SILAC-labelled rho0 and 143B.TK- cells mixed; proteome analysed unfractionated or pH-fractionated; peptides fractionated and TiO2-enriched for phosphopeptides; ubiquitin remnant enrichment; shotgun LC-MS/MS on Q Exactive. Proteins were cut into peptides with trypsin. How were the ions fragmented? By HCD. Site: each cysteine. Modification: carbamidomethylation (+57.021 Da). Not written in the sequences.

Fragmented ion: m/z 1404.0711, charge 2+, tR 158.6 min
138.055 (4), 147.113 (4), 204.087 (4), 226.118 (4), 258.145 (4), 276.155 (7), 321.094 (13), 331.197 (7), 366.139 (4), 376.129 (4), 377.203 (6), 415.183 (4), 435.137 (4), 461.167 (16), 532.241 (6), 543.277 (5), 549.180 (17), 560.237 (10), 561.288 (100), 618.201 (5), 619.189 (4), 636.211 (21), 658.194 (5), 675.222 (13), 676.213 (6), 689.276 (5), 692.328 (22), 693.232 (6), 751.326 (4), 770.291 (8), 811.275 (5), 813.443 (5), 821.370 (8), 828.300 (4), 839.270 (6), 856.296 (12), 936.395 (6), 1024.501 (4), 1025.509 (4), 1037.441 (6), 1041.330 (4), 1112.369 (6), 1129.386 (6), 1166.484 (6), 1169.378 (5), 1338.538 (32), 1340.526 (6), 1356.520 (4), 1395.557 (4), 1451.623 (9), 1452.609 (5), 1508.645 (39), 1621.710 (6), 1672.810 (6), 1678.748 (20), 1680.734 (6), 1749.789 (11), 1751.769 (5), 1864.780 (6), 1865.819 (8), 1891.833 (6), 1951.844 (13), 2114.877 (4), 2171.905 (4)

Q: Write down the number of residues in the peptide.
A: 26 amino acid residues.

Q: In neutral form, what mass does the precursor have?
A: Using (m/z − 1.00728) × 2, the mass is 2806.128 Da.

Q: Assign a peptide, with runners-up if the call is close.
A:
  [Acetyl]-MM[Oxidation]NNSGYSDAGLGLGDETDEMPSTEK	85%
  [Acetyl]-M[Oxidation]MNNSGYSDAGLGLGDETDEMPSTEK	15%
Too few site-determining ions to place the modification firmly.

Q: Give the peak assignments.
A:
147.113	y1
258.145	y2-H2O
276.155	y2
321.094	b2
376.129	internal-M[Oxidation]NN
377.203	y3
415.183	internal-LGDE
435.137	b3
543.277	y5-H2O
549.180	b4
561.288	y5
618.201	b5-H2O
619.189	b5-NH3
636.211	b5
675.222	b6-H2O
676.213	b6-NH3
692.328	y6
693.232	b6
821.370	y7
828.300	a7
839.270	b7-NH3
856.296	b7
936.395	y8
1037.441	y9
1041.330	b9-NH3
1112.369	b10-NH3
1129.386	b10
1166.484	y10
1169.378	b11-NH3
1338.538	y12
1356.520	b13
1395.557	prec-NH3²⁺
1451.623	y13
1508.645	y14
1678.748	y16
1749.789	y17
1951.844	y19

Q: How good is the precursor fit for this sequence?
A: Using the theoretical m/z of 1404.0701, one obtains an error of +0.7 ppm.

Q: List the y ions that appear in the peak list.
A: y1, y2, y3, y5, y6, y7, y8, y9, y10, y12, y13, y14, y16, y17 and y19.

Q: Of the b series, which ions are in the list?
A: b2, b3, b4, b5, b6, b7, b10 and b13.

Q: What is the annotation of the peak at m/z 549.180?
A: That peak, m/z 549.180, is b4: the first 4 residues (MMNN), charge 1+.